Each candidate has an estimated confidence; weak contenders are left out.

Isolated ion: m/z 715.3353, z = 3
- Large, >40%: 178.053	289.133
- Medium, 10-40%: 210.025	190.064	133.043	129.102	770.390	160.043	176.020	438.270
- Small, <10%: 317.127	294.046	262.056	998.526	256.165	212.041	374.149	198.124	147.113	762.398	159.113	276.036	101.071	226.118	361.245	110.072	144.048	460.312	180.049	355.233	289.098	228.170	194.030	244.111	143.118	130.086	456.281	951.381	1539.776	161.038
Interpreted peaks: 147.113: y1 +K, 762.398: y7, 998.526: y9 +HV, 1539.776: y15, 770.390: y15^2, 317.127: b2 +(cam)-C(cam)V, 374.149: b3 +G, 129.102: y1-H2O, 130.086: y1-NH3, 228.170: y2-H2O, 190.064: a1, 289.133: a2, 289.098: internal-GAC(cam), 101.071: immonium Q, 110.072: immonium H, 133.043: immonium C(cam)
Likeliest peptide: (cam)-C(cam)VGAC(cam)PGSNSVHVTEQGTVK (less likely, 35%) or something else (more likely than not, 65%)

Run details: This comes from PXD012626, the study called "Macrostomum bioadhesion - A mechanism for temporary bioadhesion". Sample species: Macrostomum lignano. Recorded for this sample: strain: DV1; material: adhesive footprints. The digesting enzyme was trypsin. Fragmentation: HCD; instrument: Q Exactive.